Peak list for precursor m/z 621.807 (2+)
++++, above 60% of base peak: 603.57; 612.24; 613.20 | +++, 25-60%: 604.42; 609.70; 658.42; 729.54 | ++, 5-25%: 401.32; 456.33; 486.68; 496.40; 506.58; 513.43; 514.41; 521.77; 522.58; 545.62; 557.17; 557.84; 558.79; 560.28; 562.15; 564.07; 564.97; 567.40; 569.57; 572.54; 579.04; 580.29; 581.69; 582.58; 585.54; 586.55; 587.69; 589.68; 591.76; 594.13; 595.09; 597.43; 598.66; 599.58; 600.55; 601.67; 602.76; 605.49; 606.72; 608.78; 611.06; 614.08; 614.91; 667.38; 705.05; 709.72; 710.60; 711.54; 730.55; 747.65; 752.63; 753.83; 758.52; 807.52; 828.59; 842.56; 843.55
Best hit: SLAELASDHGSR (confidence 0.99)
Chemical formula: C50H83N17O20
Theoretical neutral mass: 1241.6000 Da
Backbone bonds with an ion: 4 of 11
Peak annotations: b4 401.32, y4 456.33, b5-H2O 496.40, b5 514.41, b6-H2O 567.40, b6 585.54, precursor-H2O++ 613.20, y6 658.42, y7 729.54, y7 M+1 730.55, y8 842.56, y8 M+1 843.55

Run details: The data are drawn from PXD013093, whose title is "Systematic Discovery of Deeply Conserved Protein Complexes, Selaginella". Taxon: Selaginella moellendorffii. Sample conditions: run type: fraction series; material: green tissue; extract: native protein extract, size exclusion chromatography; fraction: SEC fraction 04. Enzyme: trypsin. These spectra were measured on Orbitrap Fusion Lumos. The fragment scans are low resolution (about ±0.5 m/z).